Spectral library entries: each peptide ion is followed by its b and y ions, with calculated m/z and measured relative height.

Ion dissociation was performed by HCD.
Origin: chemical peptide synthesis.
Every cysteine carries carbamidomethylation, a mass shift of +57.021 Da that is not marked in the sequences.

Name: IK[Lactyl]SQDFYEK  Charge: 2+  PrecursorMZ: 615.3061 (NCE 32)
147.113 0.23 <y(1)>
276.155 0.11 <y(2)>
314.207 0.26 <b(2)>
401.239 0.05 <b(3)>
439.219 0.15 <y(3)>
558.764 0.15 <y(8)^2+>
586.287 0.12 <y(4)>
644.325 0.05 <b(5)>
701.314 0.10 <y(5)>
791.393 0.02 <b(6)>
829.373 0.15 <y(6)>
916.405 1.00 <y(7)>
1116.521 0.25 <y(8)>

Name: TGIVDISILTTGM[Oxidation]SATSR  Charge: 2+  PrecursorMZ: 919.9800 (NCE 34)
159.076 0.14 <b(2)>
175.119 0.21 <y(1)>
262.151 0.10 <y(2)>
272.160 1.00 <b(3)>
363.199 0.12 <y(3)>
371.229 0.24 <b(4)>
434.236 0.11 <y(4)>
486.256 0.74 <b(5)>
521.268 0.18 <y(5)>
599.340 0.15 <b(6)>
668.303 0.04 <y(6)>
686.372 0.12 <b(7)>
725.325 0.36 <y(7)>
799.456 0.05 <b(8)>
826.372 0.38 <y(8)>
912.540 0.03 <b(9)>
927.420 0.88 <y(9)>
1040.504 0.99 <y(10)>
1153.588 0.36 <y(11)>
1240.620 1.00 <y(12)>
1353.704 0.22 <y(13)>
1405.724 0.47 <b(14)>
1468.731 0.33 <y(14)>
1567.800 0.07 <y(15)>

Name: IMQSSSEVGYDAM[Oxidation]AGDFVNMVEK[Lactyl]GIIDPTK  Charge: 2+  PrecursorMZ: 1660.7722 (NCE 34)
147.113 0.14 <y(1)>
245.132 0.13 <b(2)>
345.213 1.00 <y(3)>
460.240 0.37 <y(4)>
573.324 0.23 <y(5)>
743.430 0.72 <y(7)>
943.546 0.37 <y(8)>
1072.589 0.46 <y(9)>
1171.657 0.25 <y(10)>
1416.740 0.29 <y(12)>

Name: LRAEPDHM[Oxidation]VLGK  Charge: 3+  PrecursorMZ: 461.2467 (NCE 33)
147.113 0.25 <y(1)>
159.113 0.01 <y(3)^2+>
204.134 0.39 <y(2)>
235.640 0.03 <b(4)^2+>
270.192 0.05 <b(2)>
284.166 0.02 <b(5)^2+>
317.218 0.20 <y(3)>
341.230 0.03 <b(3)>
341.680 0.01 <b(6)^2+>
350.694 0.09 <y(6)^2+>
408.208 0.01 <y(7)^2+>
410.209 1.00 <b(7)^2+>
416.287 0.13 <y(4)>
456.734 0.03 <y(8)^2+>
470.272 0.45 <b(4)>
483.727 0.79 <b(8)^2+>
533.261 0.19 <b(9)^2+>
563.322 0.09 <y(5)>
567.325 0.02 <b(5)>
589.803 0.02 <b(10)^2+>
618.314 0.02 <b(11)^2+>
682.352 0.97 <b(6)>
700.381 0.04 <y(6)>
815.408 0.01 <y(7)>
819.411 0.14 <b(7)>
912.461 0.01 <y(8)>
966.446 0.01 <b(8)>

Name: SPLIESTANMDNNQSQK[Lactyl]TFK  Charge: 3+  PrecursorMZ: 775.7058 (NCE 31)
147.113 0.66 <y(1)>
185.092 0.34 <b(2)>
294.181 0.31 <y(2)>
298.176 1.00 <b(3)>
395.229 0.47 <y(3)>
405.721 0.03 <y(6)^2+>
411.260 0.28 <b(4)>
540.303 0.35 <b(5)>
583.794 0.02 <y(9)^2+>
595.345 0.43 <y(4)>
627.335 0.14 <b(6)>
641.307 0.01 <y(10)^2+>
723.404 0.23 <y(5)>
728.383 0.06 <b(7)>
799.420 0.13 <b(8)>
810.436 0.82 <y(6)>
913.463 0.14 <b(9)>
938.494 0.24 <y(7)>
1014.471 0.01 <y(17)^2+>
1016.468 0.01 <b(18)^2+>
1044.503 0.06 <b(10)>
1052.537 0.15 <y(8)>
1159.530 0.04 <b(11)>
1166.580 0.21 <y(9)>
1281.607 0.10 <y(10)>
1526.690 0.01 <y(12)>

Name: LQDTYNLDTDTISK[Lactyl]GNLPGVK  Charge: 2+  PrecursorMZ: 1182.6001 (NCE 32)
147.113 0.09 <y(1)>
242.150 0.22 <b(2)>
246.181 0.05 <y(2)>
303.203 0.04 <y(3)>
357.177 0.13 <b(3)>
400.255 1.00 <y(4)>
458.225 0.10 <b(4)>
513.340 0.14 <y(5)>
621.288 0.05 <b(5)>
627.382 0.11 <y(6)>
684.404 0.23 <y(7)>
735.331 0.03 <b(6)>
848.415 0.07 <b(7)>
884.520 0.12 <y(8)>
963.442 0.01 <b(8)>
971.552 0.40 <y(9)>
982.976 0.03 <b(17)^2+>
1084.636 0.02 <y(10)>
1179.516 0.04 <b(10)>
1185.684 0.12 <y(11)>
1300.711 0.08 <y(12)>
1401.758 0.19 <y(13)>
1516.785 0.25 <y(14)>
1629.869 0.09 <y(15)>
1743.912 0.11 <y(16)>
1964.945 0.01 <b(17)>

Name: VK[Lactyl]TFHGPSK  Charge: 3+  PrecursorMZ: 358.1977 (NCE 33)
147.113 0.78 <y(1)>
201.123 1.00 <b(3)^2+>
234.145 0.30 <y(2)>
263.143 0.20 <y(5)^2+>
300.192 0.20 <b(2)>
331.198 0.42 <y(3)>
336.677 0.07 <y(6)^2+>
387.201 0.07 <y(7)^2+>
388.219 0.99 <y(4)>
401.239 0.09 <b(3)>
487.259 0.08 <y(8)^2+>
525.278 0.46 <y(5)>
672.346 0.19 <y(6)>
773.394 0.18 <y(7)>

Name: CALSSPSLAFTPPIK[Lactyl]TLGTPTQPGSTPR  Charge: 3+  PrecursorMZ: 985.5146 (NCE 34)
175.119 0.10 <y(1)>
272.172 0.11 <y(2)>
307.666 0.01 <y(6)^2+>
373.219 0.05 <y(3)>
432.191 0.04 <b(4)>
460.251 0.02 <y(4)>
470.746 0.06 <y(9)^2+>
517.273 0.04 <y(5)>
521.270 0.02 <y(10)^2+>
614.326 0.61 <y(6)>
742.384 0.08 <y(7)>
843.432 0.07 <y(8)>
910.499 0.36 <y(17)^2+>
940.485 1.00 <y(9)>
1041.532 0.16 <y(10)>
1098.554 0.75 <y(11)>
1211.638 0.19 <y(12)>
1312.686 0.24 <y(13)>
1342.186 0.18 <b(26)^2+>
1512.802 0.12 <y(14)>
1625.886 0.03 <y(15)>
1722.938 0.04 <y(16)>
1819.991 0.04 <y(17)>